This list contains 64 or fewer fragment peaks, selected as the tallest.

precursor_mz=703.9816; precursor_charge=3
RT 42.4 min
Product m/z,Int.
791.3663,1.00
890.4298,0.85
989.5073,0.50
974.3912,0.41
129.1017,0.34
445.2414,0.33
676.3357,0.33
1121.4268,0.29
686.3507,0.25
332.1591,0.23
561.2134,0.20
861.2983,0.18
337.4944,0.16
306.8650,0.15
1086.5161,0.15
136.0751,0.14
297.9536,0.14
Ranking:
1. EKEEDDDIM[Oxidation]VVDDC[Carbamidomethyl]LLR, high, 90%
Precursor mass error: -0.6 ppm; Share of listed intensity explained: 67%; Bonds covered: 6 of 16
Peak assignments: 561.21 b9++ | 676.34 y5 | 791.37 y6 | 861.30 b7 | 890.43 y7 | 974.39 b8 | 989.51 y8 | 1121.43 b9

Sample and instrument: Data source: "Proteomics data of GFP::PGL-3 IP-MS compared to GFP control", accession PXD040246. Sample origin: Caenorhabditis elegans. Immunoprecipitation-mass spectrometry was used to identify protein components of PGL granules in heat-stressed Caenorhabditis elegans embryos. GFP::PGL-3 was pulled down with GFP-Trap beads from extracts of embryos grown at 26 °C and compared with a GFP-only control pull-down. Recorded for this sample: material: embryos; treatment: heat stress (26 °C); extract: GFP-Trap immunoprecipitation. Digestion: trypsin. The mass spectrometer used was Orbitrap Exploris 480, with HCD as the fragmentation method.